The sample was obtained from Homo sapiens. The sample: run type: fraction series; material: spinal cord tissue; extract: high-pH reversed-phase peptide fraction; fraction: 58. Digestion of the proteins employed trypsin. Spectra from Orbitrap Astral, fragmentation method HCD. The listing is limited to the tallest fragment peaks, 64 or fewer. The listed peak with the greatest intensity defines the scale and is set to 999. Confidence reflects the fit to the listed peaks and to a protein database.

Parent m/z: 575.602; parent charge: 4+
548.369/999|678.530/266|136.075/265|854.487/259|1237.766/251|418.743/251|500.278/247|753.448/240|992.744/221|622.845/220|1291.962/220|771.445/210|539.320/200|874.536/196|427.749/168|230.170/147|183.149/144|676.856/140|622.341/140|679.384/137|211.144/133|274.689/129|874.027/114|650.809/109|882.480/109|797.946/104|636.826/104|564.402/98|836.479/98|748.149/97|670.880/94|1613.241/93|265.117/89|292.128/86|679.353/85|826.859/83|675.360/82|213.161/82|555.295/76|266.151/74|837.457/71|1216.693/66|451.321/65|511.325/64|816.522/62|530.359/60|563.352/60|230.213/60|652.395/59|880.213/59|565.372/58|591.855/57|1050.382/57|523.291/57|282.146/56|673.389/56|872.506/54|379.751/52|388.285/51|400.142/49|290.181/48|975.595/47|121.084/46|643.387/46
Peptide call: [TMTpro]-SFLTTYQVLALPIPK[TMTpro] (90%)
Mods: a TMTpro tag on the N-terminus and a TMTpro tag on K15
Molecular formula: C98[13C]14H181N19[15N]4O27
Calculated mass: 2298.3848 Da
Intensity explained: 30%
Cleavages seen: 7 of 14
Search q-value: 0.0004
Protein's organism: Homo sapiens
Order not shown by the fragments: S1-F2, Y6-L11, P12-I13
Assignments:
| m/z | ion |
|---|---|
| 451.32 | y_1 |
| 548.37 | y_2 |
| 274.69 | y_2(2+) |
| 379.75 | y_4(2+) |
| 539.32 | b_2 |
| 652.40 | b_3 |
| 753.45 | b_4 |
| 854.49 | b_5 |
| 530.36 | y_2-18 |
| 836.48 | b_5-18 |
| 511.33 | a_2 |
| 136.08 | imm Y |